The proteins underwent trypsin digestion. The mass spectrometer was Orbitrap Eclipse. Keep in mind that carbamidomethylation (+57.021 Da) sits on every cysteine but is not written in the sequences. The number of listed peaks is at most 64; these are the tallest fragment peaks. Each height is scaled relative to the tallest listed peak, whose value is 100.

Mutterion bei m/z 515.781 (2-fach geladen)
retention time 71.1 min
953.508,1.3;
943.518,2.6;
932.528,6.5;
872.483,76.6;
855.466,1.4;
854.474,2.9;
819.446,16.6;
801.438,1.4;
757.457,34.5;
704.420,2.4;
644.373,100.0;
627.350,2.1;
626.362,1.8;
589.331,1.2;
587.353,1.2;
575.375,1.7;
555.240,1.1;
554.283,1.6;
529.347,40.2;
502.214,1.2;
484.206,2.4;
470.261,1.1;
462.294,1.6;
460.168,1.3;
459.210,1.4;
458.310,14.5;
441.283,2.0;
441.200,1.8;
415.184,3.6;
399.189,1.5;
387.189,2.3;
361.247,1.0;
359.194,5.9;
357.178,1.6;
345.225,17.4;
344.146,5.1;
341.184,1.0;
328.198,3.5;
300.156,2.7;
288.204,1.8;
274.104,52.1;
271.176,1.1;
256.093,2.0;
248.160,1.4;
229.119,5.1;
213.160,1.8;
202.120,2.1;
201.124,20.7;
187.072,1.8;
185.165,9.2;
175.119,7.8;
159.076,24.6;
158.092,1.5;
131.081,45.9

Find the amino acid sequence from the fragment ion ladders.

Charge 2+ and m/z 515.781 put the neutral mass of the precursor at 1029.547 Da.

The y series is read from the C-terminus and starts from water plus a proton (19.018):
y1 175.119: +156.101 = R
y2 288.204: +113.085 = L/I
y3 345.225: +57.021 = G
y4 458.310: +113.085 = L/I
y5 529.347: +71.037 = A
y6 644.373: +115.026 = D
y7 757.457: +113.084 = L/I
y8 872.483: +115.026 = D
y9 943.518: +71.035 = A
Last y -> MH+ (whole peptide): 87.04 = S

Starting from a proton (1.007), the b series reads from the N-terminus:
b2 159.076: +158.069 = a gap that fits A + S, or G + T (order open)
b3 274.104: +115.028 = D
b4 387.189: +113.085 = L/I
b5 502.214: +115.025 = D

For the matched peptide, SADIDALGLR, the calculated mass is 1029.545 Da. The mass differences alone cannot distinguish L from I.

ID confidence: 0.99
Assigned peaks: y6 (644.37); y8 (872.48); b3 (274.10); a2 (131.08); y5 (529.35); y7 (757.46); b2 (159.08); internal-DI-CO (201.12); y3 (345.23); y4 (458.31); y1 (175.12); a4 (359.19); internal-DI (229.12); internal-DID (344.15); internal-ADID (415.18); y3-NH3 (328.20); y8-H2O (854.47); internal-ADI (300.16); y9 (943.52); b5-H2O (484.21); b4 (387.19); y6-NH3 (627.35); b3-H2O (256.09); y4-NH3 (441.28); y6-H2O (626.36); y2 (288.20); internal-AD (187.07); internal-DALG (357.18); y1-NH3 (158.09); y8-NH3 (855.47); b5 (502.21); y2-NH3 (271.18); b6-H2O (555.24)
Probable second peptide in the scan: VLDELTLTK, 2+, precursor 516.30. Ions: b2 (213.16); y2 (248.16); y3 (361.25); y4 (462.29); y5 (575.38); y6 (704.42); y7 (819.45); y8 (932.53)